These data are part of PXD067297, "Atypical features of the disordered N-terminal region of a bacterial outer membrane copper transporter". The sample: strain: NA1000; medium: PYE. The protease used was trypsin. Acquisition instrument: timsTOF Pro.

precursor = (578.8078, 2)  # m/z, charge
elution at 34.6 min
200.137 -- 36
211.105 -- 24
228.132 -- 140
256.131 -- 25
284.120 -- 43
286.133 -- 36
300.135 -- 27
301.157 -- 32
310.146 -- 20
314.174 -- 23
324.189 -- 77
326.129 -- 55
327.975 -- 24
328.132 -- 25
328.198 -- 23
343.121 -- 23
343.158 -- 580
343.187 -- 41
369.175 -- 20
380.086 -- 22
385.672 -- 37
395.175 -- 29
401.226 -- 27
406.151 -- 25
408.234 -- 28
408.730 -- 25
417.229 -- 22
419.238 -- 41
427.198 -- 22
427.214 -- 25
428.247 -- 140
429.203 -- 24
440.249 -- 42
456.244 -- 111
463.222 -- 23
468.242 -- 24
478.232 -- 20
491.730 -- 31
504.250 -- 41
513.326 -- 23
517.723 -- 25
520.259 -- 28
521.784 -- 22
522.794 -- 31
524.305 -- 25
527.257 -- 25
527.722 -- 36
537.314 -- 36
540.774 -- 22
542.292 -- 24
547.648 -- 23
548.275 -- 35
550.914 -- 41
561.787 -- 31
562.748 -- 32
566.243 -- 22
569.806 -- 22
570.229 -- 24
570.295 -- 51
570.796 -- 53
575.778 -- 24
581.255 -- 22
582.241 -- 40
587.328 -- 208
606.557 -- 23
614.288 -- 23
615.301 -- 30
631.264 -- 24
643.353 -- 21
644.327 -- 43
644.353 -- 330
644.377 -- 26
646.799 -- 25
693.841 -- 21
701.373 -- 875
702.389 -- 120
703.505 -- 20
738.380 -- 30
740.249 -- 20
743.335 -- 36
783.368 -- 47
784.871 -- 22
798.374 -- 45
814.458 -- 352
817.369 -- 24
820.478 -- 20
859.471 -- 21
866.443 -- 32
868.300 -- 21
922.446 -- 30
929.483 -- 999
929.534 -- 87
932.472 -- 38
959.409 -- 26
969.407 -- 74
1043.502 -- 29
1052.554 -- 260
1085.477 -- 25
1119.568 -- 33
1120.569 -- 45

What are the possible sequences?
NIDIGGPAMIR
Certainty: 99%

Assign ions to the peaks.
200.137 [a2], 211.105 [b2-NH3], 228.132 [b2], 300.135 [int(PAM)], 326.129 [b3-NH3], 343.158 [b3], 419.238 [y3], 428.247 [a4], 456.244 [b4], 521.784 [y10 2+], 542.292 [a6], 569.806 [parent-H2O 2+], 570.295 [b6], 587.328 [y5], 644.353 [y6], 701.373 [y7], 738.380 [b8], 814.458 [y8], 929.483 [y9]

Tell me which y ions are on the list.
y3, y5, y6, y7, y8, y9 and y10.

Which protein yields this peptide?
Bifunctional purine biosynthesis protein PurH (purH, Q9ABY4), residues 135 to 145.

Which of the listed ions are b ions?
b2, b3, b4, b6 and b8.